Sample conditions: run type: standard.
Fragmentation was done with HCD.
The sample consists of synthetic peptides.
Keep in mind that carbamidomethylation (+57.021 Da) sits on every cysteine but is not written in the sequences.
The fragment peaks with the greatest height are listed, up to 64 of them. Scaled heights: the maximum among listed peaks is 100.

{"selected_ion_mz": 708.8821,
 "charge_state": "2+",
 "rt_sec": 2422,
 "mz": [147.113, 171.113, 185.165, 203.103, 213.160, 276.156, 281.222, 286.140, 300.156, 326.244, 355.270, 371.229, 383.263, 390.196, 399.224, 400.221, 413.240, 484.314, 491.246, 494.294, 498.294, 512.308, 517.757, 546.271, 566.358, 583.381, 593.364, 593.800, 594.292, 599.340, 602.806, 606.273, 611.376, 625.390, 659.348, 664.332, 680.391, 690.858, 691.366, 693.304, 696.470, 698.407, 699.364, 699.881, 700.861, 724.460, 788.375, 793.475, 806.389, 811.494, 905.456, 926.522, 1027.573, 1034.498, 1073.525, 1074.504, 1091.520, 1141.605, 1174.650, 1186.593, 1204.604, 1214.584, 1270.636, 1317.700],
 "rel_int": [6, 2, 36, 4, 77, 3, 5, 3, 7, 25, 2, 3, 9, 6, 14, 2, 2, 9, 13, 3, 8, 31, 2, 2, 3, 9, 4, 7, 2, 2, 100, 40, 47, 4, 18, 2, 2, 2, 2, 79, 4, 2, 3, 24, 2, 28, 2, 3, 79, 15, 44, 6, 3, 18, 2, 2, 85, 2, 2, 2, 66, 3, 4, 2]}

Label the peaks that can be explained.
[(147.113, "y1"), (171.113, "internal LG"), (185.165, "a2"), (213.160, "b2"), (276.156, "y2"), (286.140, "internal GEV"), (300.156, "internal LGE"), (326.244, "b3"), (355.270, "a4"), (383.263, "b4"), (390.196, "y3"), (399.224, "internal LGEV"), (413.240, "internal LLGE"), (484.314, "a5"), (491.246, "y4"), (494.294, "b5-18"), (512.308, "b5"), (517.757, "y9^2"), (583.381, "a6"), (593.364, "b6-18"), (593.800, "y11-18^2"), (594.292, "y11-17^2"), (602.806, "y11^2"), (606.273, "y5"), (611.376, "b6"), (659.348, "y12^2"), (693.304, "y6"), (699.881, "precursor-18^2"), (724.460, "b7"), (788.375, "y7-18"), (793.475, "b8-18"), (806.389, "y7"), (811.494, "b8"), (905.456, "y8"), (926.522, "b9"), (1027.573, "b10"), (1034.498, "y9"), (1074.504, "y10-17"), (1091.520, "y10"), (1141.605, "b11"), (1186.593, "y11-18"), (1204.604, "y11"), (1317.700, "y12")]

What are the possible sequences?
VLLGEVISDTNEK - 0.99